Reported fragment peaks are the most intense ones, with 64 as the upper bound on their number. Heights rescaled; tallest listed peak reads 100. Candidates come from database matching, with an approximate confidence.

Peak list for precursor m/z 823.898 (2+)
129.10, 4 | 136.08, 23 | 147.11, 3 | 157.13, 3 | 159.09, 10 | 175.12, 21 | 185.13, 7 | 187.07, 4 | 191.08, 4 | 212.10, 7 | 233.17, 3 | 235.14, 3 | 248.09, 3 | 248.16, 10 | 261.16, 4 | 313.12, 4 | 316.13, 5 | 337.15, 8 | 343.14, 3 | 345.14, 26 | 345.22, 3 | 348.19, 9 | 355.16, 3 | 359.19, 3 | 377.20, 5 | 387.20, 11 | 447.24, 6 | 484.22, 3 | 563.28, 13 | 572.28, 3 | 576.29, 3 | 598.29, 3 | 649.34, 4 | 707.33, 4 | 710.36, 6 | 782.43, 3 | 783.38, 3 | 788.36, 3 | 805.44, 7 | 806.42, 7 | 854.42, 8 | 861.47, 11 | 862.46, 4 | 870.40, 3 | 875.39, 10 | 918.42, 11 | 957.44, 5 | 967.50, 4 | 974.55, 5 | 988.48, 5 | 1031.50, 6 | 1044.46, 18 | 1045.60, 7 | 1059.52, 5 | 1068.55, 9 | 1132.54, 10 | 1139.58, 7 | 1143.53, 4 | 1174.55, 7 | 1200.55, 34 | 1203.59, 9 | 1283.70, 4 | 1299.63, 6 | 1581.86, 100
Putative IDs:
1. ADGSLATLAM[+15.9949]QGQPDR	good, 90%
PTMs: oxidation on M10 | Formula: C66H111N21O26S | Share of listed intensity explained: 22% | Bonds covered: 8 of 15 | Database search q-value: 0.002 | Protein: Glucose-6-phosphate dehydrogenase subunit (SRIMR7_31465, A0ABY3Z8Q1) | Residues: 254-269 | Organism: Streptomyces rimosus | Measured neutral mass: 1645.781 Da | Order not fixed by the main ion series: A1-D2, G3-L5, A6-T7, A9-Q11, P14-D15
Fragment annotation: y1 175.12; b2 187.07; b4-H2O 313.12; y3 387.20; y5 572.28; b7-H2O 598.29; y7-CH4SO 783.38; y8-CH4SO 854.42; y8 918.42; y9-CH4SO 967.50; y9 1031.50; y10-CH4SO 1068.55; b12 1132.54; y11-CH4SO 1139.58; y11 1203.59; y12-NH3 1299.63
Probably mixed in: ALYVGVSSYSSEQTR/2 at m/z 823.90, with b2 185.13; b3 348.19; y6 707.33; y7 870.40; y8 957.44; y9 1044.46; y11 1200.55

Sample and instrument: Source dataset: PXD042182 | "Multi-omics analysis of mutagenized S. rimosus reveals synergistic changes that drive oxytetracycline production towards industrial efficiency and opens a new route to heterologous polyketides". Biological source: Streptomyces rimosus subsp. rimosus. Sample details: material: cells. Digestion enzyme: trypsin. For these measurements the instrument was Q Exactive HF. Note that fragments of known charge are reported as if singly charged.